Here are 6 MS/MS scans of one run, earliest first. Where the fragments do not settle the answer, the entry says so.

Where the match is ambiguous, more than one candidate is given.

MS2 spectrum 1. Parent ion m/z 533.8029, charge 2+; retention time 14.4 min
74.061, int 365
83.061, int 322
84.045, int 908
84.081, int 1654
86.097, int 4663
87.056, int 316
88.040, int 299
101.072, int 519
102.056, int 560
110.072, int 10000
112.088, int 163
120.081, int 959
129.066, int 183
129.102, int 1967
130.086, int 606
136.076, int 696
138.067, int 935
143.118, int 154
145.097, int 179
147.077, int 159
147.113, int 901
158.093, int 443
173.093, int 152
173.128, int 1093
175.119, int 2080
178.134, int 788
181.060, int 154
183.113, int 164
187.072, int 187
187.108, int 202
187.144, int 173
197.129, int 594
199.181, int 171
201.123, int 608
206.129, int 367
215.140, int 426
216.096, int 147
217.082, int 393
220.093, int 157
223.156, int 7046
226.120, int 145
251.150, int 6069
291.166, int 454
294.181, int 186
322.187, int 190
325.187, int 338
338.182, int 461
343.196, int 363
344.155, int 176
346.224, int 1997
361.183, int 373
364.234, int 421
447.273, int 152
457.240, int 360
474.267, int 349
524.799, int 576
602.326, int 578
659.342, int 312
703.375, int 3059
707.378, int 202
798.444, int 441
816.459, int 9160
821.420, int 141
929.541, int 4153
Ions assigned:
T immonium 74.061
E-H2O immonium 84.045
L/I immonium 86.097
Q immonium 101.072
E immonium 102.056
H immonium 110.072
R-NH3 immonium 112.088
y1-NH3 158.093
y1 175.119
internal GE 187.072
internal LT-CO 187.144
internal LT-H2O 197.129
internal LT 215.140
a2 223.156
b2 251.150
internal LTQ-H2O 325.187
internal LTQ 343.196
y3-NH3 344.155
b3-H2O 346.224
y3 361.183
b3 364.234
b4-H2O 447.273
y4-NH3 457.240
y4 474.267
p-H2O++ 524.799
y5 602.326
y6 703.375
y7-H2O 798.444
y7 816.459
y8 929.541
Likeliest peptide: HLLTQLGER, low, 50%; or HILTQLGER, low, 50%
Leucine and isoleucine cannot be told apart here.
Measured neutral mass: 1065.591 Da

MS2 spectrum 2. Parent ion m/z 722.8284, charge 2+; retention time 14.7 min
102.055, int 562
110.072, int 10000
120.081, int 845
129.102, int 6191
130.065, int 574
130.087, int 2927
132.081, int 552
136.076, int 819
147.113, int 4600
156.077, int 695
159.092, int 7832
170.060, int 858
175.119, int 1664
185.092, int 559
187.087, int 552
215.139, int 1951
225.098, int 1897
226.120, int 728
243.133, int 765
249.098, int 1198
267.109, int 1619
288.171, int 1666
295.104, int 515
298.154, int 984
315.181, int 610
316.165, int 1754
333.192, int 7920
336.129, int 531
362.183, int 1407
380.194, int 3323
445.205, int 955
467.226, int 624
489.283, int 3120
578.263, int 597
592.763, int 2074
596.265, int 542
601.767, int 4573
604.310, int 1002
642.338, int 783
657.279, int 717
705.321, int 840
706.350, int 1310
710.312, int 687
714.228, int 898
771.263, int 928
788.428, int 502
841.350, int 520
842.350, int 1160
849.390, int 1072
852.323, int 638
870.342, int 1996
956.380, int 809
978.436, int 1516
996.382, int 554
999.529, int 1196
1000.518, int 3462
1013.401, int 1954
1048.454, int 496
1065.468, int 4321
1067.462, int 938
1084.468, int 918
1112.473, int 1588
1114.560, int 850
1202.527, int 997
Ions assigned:
E immonium 102.055
H immonium 110.072
y1-H2O 129.102
y1-NH3 130.087
y1 147.113
W immonium 159.092
a2 215.139
internal HS 225.098
b2 243.133
internal EH-H2O 249.098
internal EH 267.109
y2-H2O 315.181
y2-NH3 316.165
y2 333.192
b3-H2O 362.183
b3 380.194
b4 467.226
y4 489.283
b5-H2O 578.263
y10-H2O++ 592.763
b5 596.265
y10++ 601.767
y5 604.310
y11-H2O++ 657.279
b6 710.312
b7 841.350
y7 849.390
b8 956.380
y8 978.436
b9-NH3 996.382
b9 1013.401
y9 1065.468
a10 1084.468
b10 1112.473
y10 1202.527
Likeliest peptide: LEHSENMDGVWK, high, 99%
Matched intensity: 74%
Measured neutral mass: 1443.642 Da

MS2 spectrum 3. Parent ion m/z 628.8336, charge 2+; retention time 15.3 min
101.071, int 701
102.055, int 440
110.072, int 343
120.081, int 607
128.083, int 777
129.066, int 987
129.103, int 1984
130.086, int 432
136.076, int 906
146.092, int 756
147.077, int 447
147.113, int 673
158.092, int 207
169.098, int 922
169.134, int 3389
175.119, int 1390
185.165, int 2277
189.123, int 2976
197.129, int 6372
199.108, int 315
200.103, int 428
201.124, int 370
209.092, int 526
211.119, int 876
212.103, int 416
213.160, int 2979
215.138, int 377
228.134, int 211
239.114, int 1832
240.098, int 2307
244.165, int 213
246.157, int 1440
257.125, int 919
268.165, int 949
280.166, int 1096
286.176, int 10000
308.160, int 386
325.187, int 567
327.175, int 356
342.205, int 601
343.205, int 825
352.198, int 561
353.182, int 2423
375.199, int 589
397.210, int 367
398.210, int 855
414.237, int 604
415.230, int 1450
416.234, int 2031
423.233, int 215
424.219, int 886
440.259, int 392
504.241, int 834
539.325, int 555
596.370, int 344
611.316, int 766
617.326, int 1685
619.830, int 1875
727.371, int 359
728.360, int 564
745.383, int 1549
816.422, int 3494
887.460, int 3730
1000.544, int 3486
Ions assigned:
a1 101.071
E immonium 102.055
y1-NH3 158.092
y1 175.119
b2-H2O 239.114
b2-NH3 240.098
y2 246.157
b2 257.125
b3-H2O 352.198
b3-NH3 353.182
y3 375.199
b4-H2O 423.233
b4-NH3 424.219
y4 504.241
y5 617.326
p-H2O++ 619.830
y6-H2O 727.371
y6-NH3 728.360
y6 745.383
y7 816.422
y8 887.460
y9 1000.544
Likeliest peptide: QQLAAQLEEAR, high, 99%
Matched intensity: 37%
Measured neutral mass: 1255.653 Da

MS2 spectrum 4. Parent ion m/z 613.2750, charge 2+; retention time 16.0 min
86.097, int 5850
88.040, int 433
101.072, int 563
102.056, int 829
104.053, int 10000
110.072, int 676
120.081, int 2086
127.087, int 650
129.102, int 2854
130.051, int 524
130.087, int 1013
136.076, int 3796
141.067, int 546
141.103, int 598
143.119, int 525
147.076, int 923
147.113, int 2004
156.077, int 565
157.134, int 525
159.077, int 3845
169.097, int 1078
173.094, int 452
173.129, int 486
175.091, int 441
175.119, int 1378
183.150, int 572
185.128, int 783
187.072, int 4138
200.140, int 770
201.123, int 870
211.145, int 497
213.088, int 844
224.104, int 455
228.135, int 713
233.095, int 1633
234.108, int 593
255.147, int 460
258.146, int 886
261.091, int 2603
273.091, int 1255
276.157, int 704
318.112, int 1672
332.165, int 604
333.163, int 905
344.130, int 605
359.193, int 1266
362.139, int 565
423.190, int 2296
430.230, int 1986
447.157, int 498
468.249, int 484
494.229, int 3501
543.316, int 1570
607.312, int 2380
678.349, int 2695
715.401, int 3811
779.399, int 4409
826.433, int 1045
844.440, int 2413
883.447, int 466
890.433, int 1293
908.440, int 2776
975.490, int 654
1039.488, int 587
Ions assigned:
L/I immonium 86.097
a1 88.040
E immonium 102.056
M immonium 104.053
y1-H2O 129.102
y1-NH3 130.087
y1 147.113
internal AL-CO 157.134
a2 159.077
internal TA 173.094
internal AL 185.128
b2 187.072
internal ME-CO 233.095
y2-H2O 258.146
internal ME 261.091
y2 276.157
b3 318.112
internal LAM[Oxidation] 332.165
internal MET-H2O 344.130
y3-CH4SO 359.193
internal MET 362.139
y3 423.190
y4-CH4SO 430.230
b4 447.157
y4 494.229
y5-CH4SO 543.316
y5 607.312
y6 678.349
y7-CH4SO 715.401
y7 779.399
y8-CH4SO 844.440
y8-H2O 890.433
y8 908.440
y9 1039.488
Likeliest peptide: DAMETALAM[Oxidation]EK, high, 99%
Matched intensity: 74%
Measured neutral mass: 1224.535 Da

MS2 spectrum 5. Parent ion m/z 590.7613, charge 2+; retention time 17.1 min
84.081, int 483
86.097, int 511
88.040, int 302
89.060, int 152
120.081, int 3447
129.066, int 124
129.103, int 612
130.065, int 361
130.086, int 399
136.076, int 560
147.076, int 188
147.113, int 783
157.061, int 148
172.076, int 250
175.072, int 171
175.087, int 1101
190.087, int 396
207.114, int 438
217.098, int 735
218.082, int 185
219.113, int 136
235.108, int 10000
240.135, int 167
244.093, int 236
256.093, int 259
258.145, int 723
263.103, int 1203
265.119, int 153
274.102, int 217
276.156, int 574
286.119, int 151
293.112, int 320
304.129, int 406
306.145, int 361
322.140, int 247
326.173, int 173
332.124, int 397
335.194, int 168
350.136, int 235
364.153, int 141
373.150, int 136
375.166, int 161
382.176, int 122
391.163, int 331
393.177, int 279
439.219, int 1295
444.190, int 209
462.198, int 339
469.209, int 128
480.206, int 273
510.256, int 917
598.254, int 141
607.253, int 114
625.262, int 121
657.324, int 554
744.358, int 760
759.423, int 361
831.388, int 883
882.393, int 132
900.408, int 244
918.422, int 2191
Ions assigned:
K-NH3 immonium 84.081
a1 88.040
F immonium 120.081
y1-H2O 129.103
y1-NH3 130.086
Y immonium 136.076
internal SS-CO 147.076
y1 147.113
internal SS-H2O 157.061
internal SS 175.072
internal FA 219.113
a2 235.108
y2-H2O 258.145
b2 263.103
internal YE-CO 265.119
y2 276.156
internal YE 293.112
internal SFA 306.145
a3 322.140
b3-H2O 332.124
b3 350.136
internal AYE 364.153
internal FAY 382.176
internal SSFA 393.177
y3 439.219
internal SFAY 469.209
y4 510.256
y5 657.324
y6 744.358
y7 831.388
y8-H2O 900.408
y8 918.422
Likeliest peptide: DFSSSFAYEK, high, 99%
Matched intensity: 78%
Measured neutral mass: 1179.508 Da

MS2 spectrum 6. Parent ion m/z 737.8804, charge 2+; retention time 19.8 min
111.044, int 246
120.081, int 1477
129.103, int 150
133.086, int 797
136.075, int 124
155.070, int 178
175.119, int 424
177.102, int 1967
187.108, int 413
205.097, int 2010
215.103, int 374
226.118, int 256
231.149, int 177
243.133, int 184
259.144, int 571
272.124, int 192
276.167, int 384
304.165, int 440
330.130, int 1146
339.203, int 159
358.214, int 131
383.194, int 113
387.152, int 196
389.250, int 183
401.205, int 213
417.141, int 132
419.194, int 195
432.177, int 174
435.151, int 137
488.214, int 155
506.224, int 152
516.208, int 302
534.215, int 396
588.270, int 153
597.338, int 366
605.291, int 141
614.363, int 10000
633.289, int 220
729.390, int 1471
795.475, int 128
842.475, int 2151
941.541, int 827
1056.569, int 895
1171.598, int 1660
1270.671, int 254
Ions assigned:
F immonium 120.081
y1 175.119
a2 177.102
internal VD-CO 187.108
b2 205.097
internal VD 215.103
internal PQ 226.118
y2-NH3 259.144
y2 276.167
b3 304.165
internal VDD 330.130
internal PQI 339.203
y3 389.250
b4 419.194
a5 506.224
b5-H2O 516.208
b5 534.215
y5-NH3 597.338
a6 605.291
y5 614.363
b6 633.289
y6 729.390
y7 842.475
y8 941.541
y9 1056.569
y10 1171.598
y11 1270.671
Likeliest peptide: GFVDDVIDPQITR, high, 99%
Matched intensity: 89%
Measured neutral mass: 1473.746 Da

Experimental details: Culture supernatant (DMEM, 39 °C, 5 h) centrifuged, filtered, concentrated, SEC-purified into EVs and EV-depleted ESP; EV surface shaved with trypsin (gel-free); EVs/ESP run on 1D SDS-PAGE, gel slices in-gel digested; nanoLC-MS/MS on Q Exactive HF. Sample details: organism: Anoplocephala perfoliata; material: excretory-secretory products (culture supernatant of adult worms); medium: supplemented DMEM; time: 5 h in vitro maintenance. enzyme=trypsin. The instrument was Q Exactive HF.